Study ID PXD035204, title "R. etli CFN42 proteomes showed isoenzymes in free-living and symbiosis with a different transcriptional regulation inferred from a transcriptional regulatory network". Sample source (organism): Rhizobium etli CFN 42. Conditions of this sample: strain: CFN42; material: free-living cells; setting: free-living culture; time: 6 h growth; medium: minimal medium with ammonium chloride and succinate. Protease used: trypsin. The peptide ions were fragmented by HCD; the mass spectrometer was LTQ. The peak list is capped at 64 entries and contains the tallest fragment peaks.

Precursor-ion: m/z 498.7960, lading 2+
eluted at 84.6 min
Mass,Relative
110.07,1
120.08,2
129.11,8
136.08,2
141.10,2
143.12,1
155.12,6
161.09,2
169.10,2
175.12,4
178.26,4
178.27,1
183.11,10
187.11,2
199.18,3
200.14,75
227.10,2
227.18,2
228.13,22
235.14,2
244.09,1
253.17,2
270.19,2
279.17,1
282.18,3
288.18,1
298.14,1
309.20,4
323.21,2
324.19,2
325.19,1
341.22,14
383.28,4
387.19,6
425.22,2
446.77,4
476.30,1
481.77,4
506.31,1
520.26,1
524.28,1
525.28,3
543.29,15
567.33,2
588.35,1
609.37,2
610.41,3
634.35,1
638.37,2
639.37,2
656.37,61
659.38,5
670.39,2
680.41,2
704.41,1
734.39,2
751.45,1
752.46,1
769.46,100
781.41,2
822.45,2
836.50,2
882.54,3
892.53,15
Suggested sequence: NLLAPLAER (90%)
Elemental formula: C44H77N13O13; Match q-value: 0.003; Measured neutral mass: 995.577 Da; Residues the ladder does not order: A4-E8
Interpreted peaks:
141.10	internal AP-CO
169.10	internal AP
175.12	y(1)
199.18	internal LL-CO
200.14	a(2)
227.18	internal LL
228.13	b(2)
282.18	internal LAP
323.21	b(3)-H2O
324.19	b(3)-NH3
341.22	b(3)
567.33	y(5)-H2O
656.37	y(6)
751.45	y(7)-H2O
769.46	y(7)
882.54	y(8)